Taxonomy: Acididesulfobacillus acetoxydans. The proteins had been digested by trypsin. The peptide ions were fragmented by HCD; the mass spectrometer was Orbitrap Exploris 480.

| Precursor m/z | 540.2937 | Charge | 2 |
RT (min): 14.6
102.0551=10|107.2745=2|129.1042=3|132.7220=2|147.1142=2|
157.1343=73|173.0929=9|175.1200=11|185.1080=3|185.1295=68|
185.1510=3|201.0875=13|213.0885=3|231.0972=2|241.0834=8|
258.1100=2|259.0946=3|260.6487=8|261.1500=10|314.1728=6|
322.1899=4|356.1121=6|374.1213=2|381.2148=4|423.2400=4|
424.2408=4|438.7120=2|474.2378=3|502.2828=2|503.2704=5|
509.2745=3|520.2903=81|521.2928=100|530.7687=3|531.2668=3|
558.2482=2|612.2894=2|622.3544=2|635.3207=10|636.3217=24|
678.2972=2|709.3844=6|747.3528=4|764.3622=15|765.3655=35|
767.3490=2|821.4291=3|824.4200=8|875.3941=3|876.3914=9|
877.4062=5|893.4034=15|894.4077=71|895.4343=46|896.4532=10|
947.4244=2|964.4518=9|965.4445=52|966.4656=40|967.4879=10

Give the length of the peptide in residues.
10 residues.

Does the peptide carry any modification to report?
No modification to report.

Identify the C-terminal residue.
Lysine, written K.

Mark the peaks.
129.1042 is y(1)-H2O+; 147.1142 is y(1)+; 157.1343 is a(2)+; 185.1295 is b(2)+; 258.1100 is internal-AAD; 381.2148 is y(3)+; 509.2745 is y(4)+; 622.3544 is y(5)+; 709.3844 is y(6)+; 824.4200 is y(7)+

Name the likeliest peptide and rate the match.
IAADSLQYAK (99%)
Apparently also in the isolation window: LAEEDPTFR, 2+, precursor 539.27. Ions: 175.1200 is y(1)+; 314.1728 is b(3)+; 322.1899 is y(2)+; 423.2400 is y(3)+; 520.2903 is y(4)+; 635.3207 is y(5)+; 764.3622 is y(6)+; 893.4034 is y(7)+